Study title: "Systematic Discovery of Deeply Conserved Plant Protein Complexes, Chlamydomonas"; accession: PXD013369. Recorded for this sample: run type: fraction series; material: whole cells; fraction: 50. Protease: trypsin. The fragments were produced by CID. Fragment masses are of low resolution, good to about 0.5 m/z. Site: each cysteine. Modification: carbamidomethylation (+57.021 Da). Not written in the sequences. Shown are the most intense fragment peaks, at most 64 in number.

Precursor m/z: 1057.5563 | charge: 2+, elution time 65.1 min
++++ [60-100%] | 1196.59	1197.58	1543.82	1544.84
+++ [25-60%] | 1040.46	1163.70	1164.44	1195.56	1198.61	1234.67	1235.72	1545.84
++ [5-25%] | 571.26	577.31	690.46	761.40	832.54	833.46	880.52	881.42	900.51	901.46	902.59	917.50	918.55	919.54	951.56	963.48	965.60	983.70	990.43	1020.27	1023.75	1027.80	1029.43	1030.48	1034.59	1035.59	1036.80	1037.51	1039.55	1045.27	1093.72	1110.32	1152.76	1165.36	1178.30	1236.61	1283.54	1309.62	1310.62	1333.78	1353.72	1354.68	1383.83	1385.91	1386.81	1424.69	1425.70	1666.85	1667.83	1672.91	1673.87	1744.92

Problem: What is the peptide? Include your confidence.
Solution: DLAAAEPLVAEAMAALETVTK (near certain)

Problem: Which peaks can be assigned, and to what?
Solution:
1543.82 → y(15)
1544.84 → y(15) 13C
1234.67 → y(12)
1235.72 → y(12) 13C
1163.70 → y(11)
571.26 → b(6)
880.52 → b(9)
1673.87 → y(16) 13C
761.40 → y(7)
832.54 → y(8)
963.48 → y(9)
1034.59 → y(10)
1672.91 → y(16)
1333.78 → y(13)
951.56 → b(10)
690.46 → y(6)
1424.69 → b(15)
1035.59 → y(10) 13C
881.42 → b(9) 13C
1353.72 → b(14)
1425.70 → b(15) 13C
577.31 → y(5)
1666.85 → b(17)
833.46 → y(8) 13C

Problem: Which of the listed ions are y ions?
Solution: y5, y6, y7, y8, y9, y10, y11, y12, y13, y15 and y16.

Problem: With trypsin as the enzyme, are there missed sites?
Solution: There are none.